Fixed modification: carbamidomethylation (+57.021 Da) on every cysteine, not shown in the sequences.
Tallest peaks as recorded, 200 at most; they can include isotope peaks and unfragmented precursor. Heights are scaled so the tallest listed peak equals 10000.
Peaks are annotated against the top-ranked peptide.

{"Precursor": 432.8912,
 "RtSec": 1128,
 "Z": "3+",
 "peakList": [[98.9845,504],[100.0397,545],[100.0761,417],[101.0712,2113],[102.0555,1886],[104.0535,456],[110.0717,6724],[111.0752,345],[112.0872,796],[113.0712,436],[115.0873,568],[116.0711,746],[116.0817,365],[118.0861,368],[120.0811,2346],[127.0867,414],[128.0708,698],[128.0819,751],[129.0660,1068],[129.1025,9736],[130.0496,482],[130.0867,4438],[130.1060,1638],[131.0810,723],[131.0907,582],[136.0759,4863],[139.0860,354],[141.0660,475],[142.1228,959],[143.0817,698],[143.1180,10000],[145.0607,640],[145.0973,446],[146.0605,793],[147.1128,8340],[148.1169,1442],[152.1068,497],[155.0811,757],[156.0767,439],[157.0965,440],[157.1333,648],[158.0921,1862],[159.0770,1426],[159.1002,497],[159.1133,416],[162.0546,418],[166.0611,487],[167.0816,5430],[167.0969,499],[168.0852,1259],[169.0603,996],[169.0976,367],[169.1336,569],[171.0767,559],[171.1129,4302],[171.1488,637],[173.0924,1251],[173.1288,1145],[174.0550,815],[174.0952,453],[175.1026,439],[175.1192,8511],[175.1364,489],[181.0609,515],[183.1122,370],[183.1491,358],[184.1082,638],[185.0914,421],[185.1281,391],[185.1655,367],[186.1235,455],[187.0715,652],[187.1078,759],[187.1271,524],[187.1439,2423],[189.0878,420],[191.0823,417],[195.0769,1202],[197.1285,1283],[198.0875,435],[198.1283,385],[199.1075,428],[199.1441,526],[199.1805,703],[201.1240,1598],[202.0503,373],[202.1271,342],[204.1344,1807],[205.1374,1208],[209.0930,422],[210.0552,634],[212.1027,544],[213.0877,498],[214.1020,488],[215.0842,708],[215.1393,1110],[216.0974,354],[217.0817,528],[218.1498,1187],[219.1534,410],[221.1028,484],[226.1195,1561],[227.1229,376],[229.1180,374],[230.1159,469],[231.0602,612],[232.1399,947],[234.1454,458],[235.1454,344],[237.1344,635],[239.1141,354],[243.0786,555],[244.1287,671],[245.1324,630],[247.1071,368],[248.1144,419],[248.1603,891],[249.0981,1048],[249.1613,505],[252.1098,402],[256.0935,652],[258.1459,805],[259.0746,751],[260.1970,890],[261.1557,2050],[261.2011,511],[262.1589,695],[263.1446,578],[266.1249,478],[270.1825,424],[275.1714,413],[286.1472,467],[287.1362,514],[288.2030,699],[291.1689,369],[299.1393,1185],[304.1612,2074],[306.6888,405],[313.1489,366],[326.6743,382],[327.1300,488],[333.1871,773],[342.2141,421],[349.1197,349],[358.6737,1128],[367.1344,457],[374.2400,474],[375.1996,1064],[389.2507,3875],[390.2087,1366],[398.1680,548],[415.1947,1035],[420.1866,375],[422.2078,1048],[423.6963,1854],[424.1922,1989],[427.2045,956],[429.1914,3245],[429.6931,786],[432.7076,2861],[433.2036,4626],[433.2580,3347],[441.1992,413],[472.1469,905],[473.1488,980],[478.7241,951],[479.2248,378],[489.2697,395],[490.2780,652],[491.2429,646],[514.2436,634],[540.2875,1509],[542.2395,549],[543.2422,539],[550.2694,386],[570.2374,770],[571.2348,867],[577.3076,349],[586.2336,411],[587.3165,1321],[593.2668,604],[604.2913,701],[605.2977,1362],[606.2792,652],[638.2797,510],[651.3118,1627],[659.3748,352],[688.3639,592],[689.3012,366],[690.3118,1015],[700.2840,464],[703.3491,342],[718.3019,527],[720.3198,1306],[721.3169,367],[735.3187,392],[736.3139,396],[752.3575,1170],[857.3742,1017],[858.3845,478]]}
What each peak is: 147.11: y(1) +K, 248.16: y(2) +T, 491.24: y(4) +EN, 606.28: y(5) +D, 720.32: y(6) +N, 857.37: y(7) +H, 429.19: y(7)++, 478.72: y(8)++ +V, 514.24: y(9)++ +A, 171.11: b(2) +AV, 270.18: b(3) +V, 129.10: y(1)-H2O, 130.09: y(1)-NH3, 116.07: y(2)-NH3++, 173.09: y(3)-NH3++, 420.19: y(7)-H2O++, 143.12: a(2), 367.13: internal HND, 102.06: imm E, 110.07: imm H, 111.08: imm H isotope, 130.11: y(1)-H2O isotope, 131.09: y(1)-NH3 isotope, 148.12: y(1) isotope, 429.69: y(7)++ isotope, 479.22: y(8)++ isotope, 721.32: y(6) isotope, 858.38: y(7) isotope
Possible identities:
1. AVVAVHNDENTK (prob. 0.99)
Modifications: none | Elemental formula: C54H89N17O20 | Monoisotopic mass: 1295.6470 Da | Backbone bonds with an ion: 9 of 11 | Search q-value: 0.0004 | Protein's organism: Caenorhabditis elegans | Residues whose order the peaks leave open: A1-V2, E9-N10

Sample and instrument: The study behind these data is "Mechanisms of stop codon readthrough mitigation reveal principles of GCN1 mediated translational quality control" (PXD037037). Species in the dataset: Caenorhabditis elegans and Homo sapiens. The digestion used trypsin. Precursors were fragmented using HCD; instrument: Q Exactive HF.